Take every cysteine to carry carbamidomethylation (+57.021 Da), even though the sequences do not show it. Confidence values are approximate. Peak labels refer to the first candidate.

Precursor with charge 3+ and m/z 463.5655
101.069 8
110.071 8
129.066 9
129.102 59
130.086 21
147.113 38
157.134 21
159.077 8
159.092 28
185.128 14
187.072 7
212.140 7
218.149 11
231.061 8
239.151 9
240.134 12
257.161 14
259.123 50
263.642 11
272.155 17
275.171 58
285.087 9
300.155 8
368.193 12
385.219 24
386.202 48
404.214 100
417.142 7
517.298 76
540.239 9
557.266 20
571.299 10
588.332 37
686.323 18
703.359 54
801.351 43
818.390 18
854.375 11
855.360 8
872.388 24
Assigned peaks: y_1 = 147.113, y_2 = 218.149, y_3 = 275.171, y_4 = 404.214, y_5 = 517.298, y_6 = 588.332, y_7 = 703.359, y_8 = 818.390, b_2 = 257.161, b_3 = 385.219, b_4 = 571.299, b_5 = 686.323, b_6 = 801.351, b_7 = 872.388, y_1-H2O = 129.102, y_1-NH3 = 130.086, y_4-H2O = 386.202, b_2-H2O = 239.151, b_2-NH3 = 240.134, b_3-NH3 = 368.193, b_7-H2O = 854.375, b_7-NH3 = 855.360, GA internal = 129.066, AI-CO internal = 157.134, DA-CO internal = 159.077, AI internal = 185.128, DA internal = 187.072, DD internal = 231.061, DAI internal = 300.155, WDD internal = 417.142, Imm-W = 159.092
Peptide call: KQQWDDAIEGAK
ID confidence: 0.99
Chemical formula: C60H93N17O21 | Theoretical neutral mass: 1387.6732 Da | Precursor mass error: +1.1 ppm | Share of listed intensity explained: 85% | Bond coverage: 10 of 11 | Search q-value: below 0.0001 | Protein match: Uncharacterized protein (SMACR_08610, A0A8S8ZIB3) | Observed mass: 1387.675 Da

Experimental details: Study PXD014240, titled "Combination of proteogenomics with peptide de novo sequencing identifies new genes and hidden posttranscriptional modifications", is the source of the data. Source species: Sordaria macrospora. Conditions of this sample: strain: R19027 (wild type); genotype: wild type; genome: PRJNA391581; material: mycelium; time: 7 days; medium: BMM liquid medium; method: trypsin digestion, pH 8. Enzyme: trypsin.